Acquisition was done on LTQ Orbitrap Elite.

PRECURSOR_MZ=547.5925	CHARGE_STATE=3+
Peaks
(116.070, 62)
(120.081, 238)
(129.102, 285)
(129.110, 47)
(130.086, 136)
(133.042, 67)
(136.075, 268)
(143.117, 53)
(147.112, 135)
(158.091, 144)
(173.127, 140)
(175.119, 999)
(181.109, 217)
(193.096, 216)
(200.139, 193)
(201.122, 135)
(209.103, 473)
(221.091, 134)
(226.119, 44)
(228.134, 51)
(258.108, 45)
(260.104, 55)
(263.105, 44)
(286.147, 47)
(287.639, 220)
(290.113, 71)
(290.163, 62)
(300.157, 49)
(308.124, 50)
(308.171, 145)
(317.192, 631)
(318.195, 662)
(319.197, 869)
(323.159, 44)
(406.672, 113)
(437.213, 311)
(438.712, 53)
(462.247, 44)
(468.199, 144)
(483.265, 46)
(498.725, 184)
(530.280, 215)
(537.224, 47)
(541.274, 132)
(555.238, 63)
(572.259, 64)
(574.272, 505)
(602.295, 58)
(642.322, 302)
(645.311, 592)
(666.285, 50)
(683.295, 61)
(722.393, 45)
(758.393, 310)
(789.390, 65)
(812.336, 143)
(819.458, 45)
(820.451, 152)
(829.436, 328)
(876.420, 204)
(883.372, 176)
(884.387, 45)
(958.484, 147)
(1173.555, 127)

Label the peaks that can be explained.
y1 +R	175.119
y3 +FD	437.213
y4 +H	574.272
y4²⁺	287.639
y5 +A	645.311
y5²⁺	323.159
y6 +L	758.393
y7 +A	829.436
y8 +E	958.484
y10 +SQ	1173.555
b2 +HA	209.103
b3 +V	308.171
b4 +C(+57.02)	468.199
b5 +S	555.238
b6 +Q	683.295
b7 +E	812.336
b7²⁺	406.672
b8 +A	883.372
b9²⁺ +L	498.725
y1-NH3	158.091
b3-H2O	290.163
b5-H2O	537.224
a2	181.109
internal QE	258.108
internal VC(+57.02)	260.104
internal FD	263.105
imm. F	120.081
imm. R	129.110
imm. C(cam)	133.042
b8+i	884.387

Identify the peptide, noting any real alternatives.
* HAVC(+57.02)SQEALAHFDR: 0.99